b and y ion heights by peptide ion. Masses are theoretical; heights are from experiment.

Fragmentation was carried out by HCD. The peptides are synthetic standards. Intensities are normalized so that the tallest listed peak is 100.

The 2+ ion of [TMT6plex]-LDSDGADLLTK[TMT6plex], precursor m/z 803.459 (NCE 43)
(343.254, 37%) = b1
(376.276, 55%) = y1
(458.281, 88%) = b2
(477.323, 52%) = y2
(545.313, 11%) = b3
(590.407, 23%) = y3
(660.340, 67%) = b4
(703.492, 33%) = y4
(717.362, 16%) = b5
(788.399, 14%) = b6
(818.518, 7%) = y5
(903.426, 100%) = b7
(946.577, 17%) = y7
(1016.510, 28%) = b8
(1061.604, 3%) = y8
(1129.594, 10%) = b9
(1148.636, 8%) = y9
(1230.641, 3%) = b10
(1263.663, 5%) = y10

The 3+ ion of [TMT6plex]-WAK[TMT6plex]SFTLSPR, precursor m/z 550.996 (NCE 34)
(175.119, 43%) = y1
(272.172, 27%) = y2
(359.204, 14%) = y3
(416.250, 30%) = b1
(422.776, 21%) = b3++
(466.292, 26%) = b4++
(472.288, 12%) = y4
(487.287, 17%) = b2
(539.826, 46%) = b5++
(573.336, 20%) = y5
(582.851, 18%) = y8++
(590.350, 100%) = b6++
(618.369, 57%) = y9++
(646.892, 51%) = b7++
(690.408, 66%) = b8++
(720.404, 14%) = y6
(738.934, 27%) = b9++
(807.436, 27%) = y7
(844.545, 2%) = b3
(1164.694, 3%) = y8
(1179.693, 4%) = b6
(1235.731, 6%) = y9

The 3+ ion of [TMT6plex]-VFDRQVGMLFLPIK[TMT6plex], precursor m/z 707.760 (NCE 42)
(293.710, 14%) = y3++
(329.239, 12%) = b1
(374.221, 12%) = b4++
(376.276, 82%) = y1
(438.250, 4%) = b5++
(476.307, 5%) = b2
(487.785, 2%) = b6++
(489.360, 25%) = y2
(516.295, 13%) = b7++
(581.816, 38%) = b8++
(586.413, 100%) = y3
(591.334, 16%) = b3
(638.358, 38%) = b9++
(699.497, 13%) = y4
(711.892, 25%) = b10++
(747.435, 4%) = b4
(765.973, 4%) = y11++
(768.434, 7%) = b11++
(846.565, 5%) = y5
(875.494, 1%) = b5
(897.021, 2%) = y13++
(959.649, 1%) = y6
(1031.583, 3%) = b7
(1162.624, 4%) = b8
(1275.708, 3%) = b9
(1422.776, 3%) = b10

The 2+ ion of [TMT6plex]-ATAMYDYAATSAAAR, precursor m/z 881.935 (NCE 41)
(175.119, 61%) = y1
(246.156, 8%) = y2
(301.207, 53%) = b1
(317.193, 8%) = y3
(388.230, 11%) = y4
(402.255, 46%) = b2
(473.292, 52%) = b3
(475.262, 10%) = y5
(604.333, 46%) = b4
(647.347, 8%) = y7
(718.384, 9%) = y8
(767.396, 10%) = b5
(881.448, 62%) = y9
(882.423, 100%) = b6
(996.474, 8%) = y10
(1045.486, 14%) = b7
(1116.523, 9%) = b8
(1159.538, 8%) = y11
(1187.560, 4%) = b9
(1290.578, 5%) = y12
(1361.615, 4%) = y13
(1462.663, 4%) = y14
(1588.751, 1%) = b14

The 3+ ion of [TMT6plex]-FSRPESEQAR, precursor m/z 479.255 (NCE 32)
(175.119, 100%) = y1
(246.156, 9%) = y2
(310.690, 83%) = b3++
(374.215, 40%) = y3
(377.239, 22%) = b1
(408.696, 46%) = y7++
(423.737, 18%) = b5++
(464.271, 28%) = b2
(467.253, 15%) = b6++
(503.257, 23%) = y4
(530.263, 16%) = y9++
(531.775, 65%) = b7++
(590.289, 83%) = y5
(595.804, 75%) = b8++
(631.322, 46%) = b9++
(719.332, 18%) = y6
(816.385, 83%) = y7

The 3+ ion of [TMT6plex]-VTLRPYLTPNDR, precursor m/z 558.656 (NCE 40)
(175.119, 100%) = y1
(251.124, 4%) = y4++
(290.146, 4%) = y2
(329.239, 18%) = b1
(350.239, 23%) = b4++
(404.189, 3%) = y3
(430.286, 33%) = b2
(480.297, 12%) = b6++
(488.248, 2%) = y8++
(501.242, 26%) = y4
(536.839, 11%) = b7++
(543.370, 16%) = b3
(587.363, 17%) = b8++
(602.289, 15%) = y5
(622.841, 2%) = y10++
(673.365, 6%) = y11++
(692.911, 6%) = b10++
(699.471, 1%) = b4
(715.373, 12%) = y6
(750.425, 16%) = b11++
(878.437, 5%) = y7
(975.489, 22%) = y8
(1345.722, 1%) = y11

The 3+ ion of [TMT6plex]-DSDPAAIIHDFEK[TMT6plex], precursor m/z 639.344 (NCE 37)
(345.197, 6%) = b1
(376.276, 42%) = y1
(432.229, 3%) = b2
(452.740, 58%) = y5++
(505.318, 23%) = y2
(509.282, 8%) = y6++
(547.256, 85%) = b3
(565.824, 2%) = y7++
(575.309, 4%) = b9++
(601.343, 1%) = y8++
(632.822, 14%) = b10++
(644.309, 6%) = b4
(652.387, 67%) = y3
(685.388, 8%) = y10++
(715.346, 30%) = b5
(767.414, 74%) = y4
(786.383, 100%) = b6
(899.467, 54%) = b7
(904.473, 47%) = y5
(1012.551, 19%) = b8
(1017.557, 10%) = y6
(1130.641, 1%) = y7

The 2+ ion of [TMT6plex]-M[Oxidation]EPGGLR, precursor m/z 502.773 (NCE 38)
(175.119, 62%) = y1
(288.203, 3%) = y2
(345.224, 4%) = y3
(377.206, 6%) = b1
(402.246, 3%) = y4
(499.299, 100%) = y5
(506.248, 15%) = b2
(628.341, 19%) = y6
(660.322, 2%) = b4
(717.344, 15%) = b5
(830.428, 4%) = b6

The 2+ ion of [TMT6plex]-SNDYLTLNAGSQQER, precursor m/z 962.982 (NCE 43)
(175.119, 32%) = y1
(304.162, 4%) = y2
(317.202, 14%) = b1
(431.245, 12%) = b2
(432.220, 6%) = y3
(546.272, 100%) = b3
(560.279, 3%) = y4
(647.311, 4%) = y5
(704.332, 6%) = y6
(709.335, 34%) = b4
(775.369, 7%) = y7
(822.419, 21%) = b5
(889.412, 6%) = y8
(923.467, 15%) = b6
(1002.496, 6%) = y9
(1036.551, 4%) = b7
(1103.544, 7%) = y10
(1150.594, 3%) = b8
(1216.628, 4%) = y11
(1379.691, 11%) = y12

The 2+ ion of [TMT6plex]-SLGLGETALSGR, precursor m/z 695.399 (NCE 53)
(175.119, 64%) = y1
(232.140, 18%) = y2
(317.202, 100%) = b1
(319.172, 14%) = y3
(430.286, 33%) = b2
(432.257, 6%) = y4
(452.248, 1%) = y9++
(487.308, 83%) = b3
(503.294, 7%) = y5
(600.392, 28%) = b4
(604.341, 5%) = y6
(657.413, 32%) = b5
(786.456, 20%) = b6
(790.405, 1%) = y8
(887.504, 4%) = b7

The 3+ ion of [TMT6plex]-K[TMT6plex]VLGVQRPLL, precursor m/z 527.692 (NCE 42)
(132.102, 5%) = y1
(245.186, 12%) = y2
(294.218, 54%) = b1++
(342.239, 25%) = y3
(343.752, 54%) = b2++
(391.748, 3%) = y7++
(400.294, 35%) = b3++
(428.805, 93%) = b4++
(478.339, 100%) = b5++
(498.340, 7%) = y4
(542.368, 54%) = b6++
(587.428, 9%) = b1
(620.419, 7%) = b7++
(626.398, 13%) = y5
(686.497, 4%) = b2
(725.467, 6%) = y6
(782.488, 52%) = y7
(799.581, 4%) = b3
(856.602, 6%) = b4
(895.572, 28%) = y8
(955.670, 8%) = b5
(994.641, 29%) = y9

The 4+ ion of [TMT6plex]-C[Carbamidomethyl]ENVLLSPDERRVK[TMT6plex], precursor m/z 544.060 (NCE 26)
(263.187, 36%) = y4+++
(306.201, 28%) = y5+++
(376.276, 8%) = y1
(376.894, 12%) = y7+++
(390.201, 4%) = b1
(394.277, 4%) = y4++
(405.905, 12%) = y8+++
(443.600, 16%) = y9+++
(458.798, 12%) = y5++
(481.294, 16%) = y10+++
(516.312, 4%) = y6++
(519.243, 4%) = b2
(564.838, 40%) = y7++
(566.965, 4%) = b12+++
(608.354, 68%) = y8++
(633.286, 40%) = b3
(664.896, 100%) = y9++
(721.438, 36%) = y10++
(732.355, 64%) = b4
(845.439, 28%) = b5
(958.523, 4%) = b6
(1257.635, 8%) = b9
(1386.677, 8%) = b10

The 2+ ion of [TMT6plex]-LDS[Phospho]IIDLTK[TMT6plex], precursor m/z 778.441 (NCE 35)
(343.254, 34%) = b1
(376.276, 60%) = y1
(458.281, 100%) = b2
(477.323, 32%) = y2
(590.407, 85%) = y3
(705.434, 33%) = y4
(818.518, 31%) = y5
(851.448, 10%) = b5
(931.603, 27%) = y6
(966.475, 15%) = b6
(1098.601, 6%) = y7

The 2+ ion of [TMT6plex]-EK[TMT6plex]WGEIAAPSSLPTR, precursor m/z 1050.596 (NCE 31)
(175.119, 36%) = y1
(359.213, 30%) = b1
(373.219, 52%) = y3
(486.303, 17%) = y4
(573.336, 12%) = y5
(636.871, 14%) = b7++
(660.367, 8%) = y6
(672.390, 41%) = b8++
(716.471, 72%) = b2
(757.420, 89%) = y7
(764.432, 12%) = b10++
(807.948, 26%) = b11++
(828.457, 41%) = y8
(864.490, 33%) = b12++
(871.494, 100%) = y14++
(899.495, 43%) = y9
(902.550, 34%) = b3
(959.571, 15%) = b4
(1012.579, 46%) = y10
(1088.614, 57%) = b5
(1198.643, 46%) = y12
(1201.698, 32%) = b6
(1272.735, 29%) = b7
(1343.772, 55%) = b8
(1384.722, 24%) = y13